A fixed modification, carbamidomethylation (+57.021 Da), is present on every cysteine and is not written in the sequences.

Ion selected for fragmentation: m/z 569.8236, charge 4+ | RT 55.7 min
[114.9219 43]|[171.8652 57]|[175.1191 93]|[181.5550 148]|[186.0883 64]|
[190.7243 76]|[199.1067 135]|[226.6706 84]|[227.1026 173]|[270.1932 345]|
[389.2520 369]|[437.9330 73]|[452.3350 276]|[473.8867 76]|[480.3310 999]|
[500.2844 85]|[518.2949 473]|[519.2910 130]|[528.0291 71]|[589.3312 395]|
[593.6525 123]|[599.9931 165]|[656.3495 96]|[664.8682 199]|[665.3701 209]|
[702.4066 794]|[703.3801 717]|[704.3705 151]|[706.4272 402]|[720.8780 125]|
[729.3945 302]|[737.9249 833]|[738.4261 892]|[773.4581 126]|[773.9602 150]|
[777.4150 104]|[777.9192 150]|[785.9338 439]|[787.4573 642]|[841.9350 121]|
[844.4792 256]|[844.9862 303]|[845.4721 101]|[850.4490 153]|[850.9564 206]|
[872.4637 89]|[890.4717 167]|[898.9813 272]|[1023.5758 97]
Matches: {"RIPIPELEARIDAVNAETIR": 0.99}
Modified residues: none; Calculated monoisotopic mass: 2275.2648 Da; Precursor error: +0.2 ppm; Explained intensity: 85%; Cleavages seen: 13 of 19; Organism: Homo sapiens; Precursor neutral mass: 2275.265 Da; Stretches of unproven order: R1-I2, P3-I4, A9-D12, T18-I19
Fragment assignments: {"y1": 175.1191, "int(NA)": 186.0883, "int(PE-CO)": 199.1067, "int(PE)": 227.1026, "b2": 270.1932, "y3": 389.2520, "a4": 452.3350, "b4": 480.3310, "y4-H2O": 500.2844, "y4": 518.2949, "y5": 589.3312, "y12^2+": 664.8682, "y12^2+ 13C": 665.3701, "b12^2+": 702.4066, "y6": 703.3801, "b6": 706.4272, "y13-NH3^2+": 720.8780, "y13^2+": 729.3945, "b13^2+": 737.9249, "b13^2+ 13C": 738.4261, "y14-NH3^2+": 777.4150, "y14-NH3^2+ 13C": 777.9192, "y14^2+": 785.9338, "b14^2+": 787.4573, "y15-NH3^2+": 841.9350, "b15^2+": 844.4792, "b15^2+ 13C": 844.9862, "y15^2+": 850.4490, "y15^2+ 13C": 850.9564, "y16-NH3^2+": 890.4717, "y16^2+": 898.9813}

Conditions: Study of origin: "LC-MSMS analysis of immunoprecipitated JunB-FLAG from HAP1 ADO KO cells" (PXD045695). The sample originates from Homo sapiens. Experimental condition: strain: HAP1; material: cells; genotype: ADO knockout, transfected with JUNB-FLAG plasmid; health: chronic myelogenous leukemia derived cell line; treatment: non-targeting control siRNA; dose: 25 nM siRNA; medium: IMDM; extract: JUNB-FLAG immunoprecipitation (Flag-Trap), Arg-C digest. The mass spectrometer used was Orbitrap Eclipse, with HCD as the fragmentation method.